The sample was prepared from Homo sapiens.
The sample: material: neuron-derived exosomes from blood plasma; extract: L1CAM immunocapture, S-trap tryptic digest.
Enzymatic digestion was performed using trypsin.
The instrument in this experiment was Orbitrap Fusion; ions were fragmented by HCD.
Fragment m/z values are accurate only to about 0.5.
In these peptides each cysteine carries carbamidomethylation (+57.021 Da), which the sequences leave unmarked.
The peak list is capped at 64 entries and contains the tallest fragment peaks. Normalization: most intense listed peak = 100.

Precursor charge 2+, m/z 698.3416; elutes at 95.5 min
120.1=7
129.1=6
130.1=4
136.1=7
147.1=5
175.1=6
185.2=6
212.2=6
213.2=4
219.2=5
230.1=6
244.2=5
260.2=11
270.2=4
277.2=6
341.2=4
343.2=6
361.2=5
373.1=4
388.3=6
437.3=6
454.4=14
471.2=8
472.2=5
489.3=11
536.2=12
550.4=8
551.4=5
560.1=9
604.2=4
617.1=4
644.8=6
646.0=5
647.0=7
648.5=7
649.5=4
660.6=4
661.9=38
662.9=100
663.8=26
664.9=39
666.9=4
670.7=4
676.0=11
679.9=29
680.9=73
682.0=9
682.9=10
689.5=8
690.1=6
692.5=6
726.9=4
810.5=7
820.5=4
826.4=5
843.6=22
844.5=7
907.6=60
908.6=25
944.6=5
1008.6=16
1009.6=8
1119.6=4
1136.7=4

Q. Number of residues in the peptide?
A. Length: 12 residues.

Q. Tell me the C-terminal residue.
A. R (arginine).

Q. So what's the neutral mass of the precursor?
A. 1394.669 Da, where the mass equals 2 times (m/z − 1.00728).

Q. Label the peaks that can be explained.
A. 175.1 -> y1 | 437.3 -> y3 | 550.4 -> y4 | 810.5 -> y6 | 907.6 -> y7 | 454.4 -> y7++ | 1008.6 -> y8 | 1136.7 -> y9 | 662.9 -> y11++ | 129.1 -> b2 | 260.2 -> b3 | 388.3 -> b4 | 489.3 -> b5 | 1119.6 -> y9-NH3 | 560.1 -> y9-H2O++ | 471.2 -> b5-H2O | 689.5 -> p-H2O++ | 120.1 -> imm. F | 908.6 -> y7 13C | 1009.6 -> y8 13C

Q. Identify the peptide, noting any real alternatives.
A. {"AGMQTPFLIM(ox)DR": 0.99}

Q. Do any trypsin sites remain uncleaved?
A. No site was missed.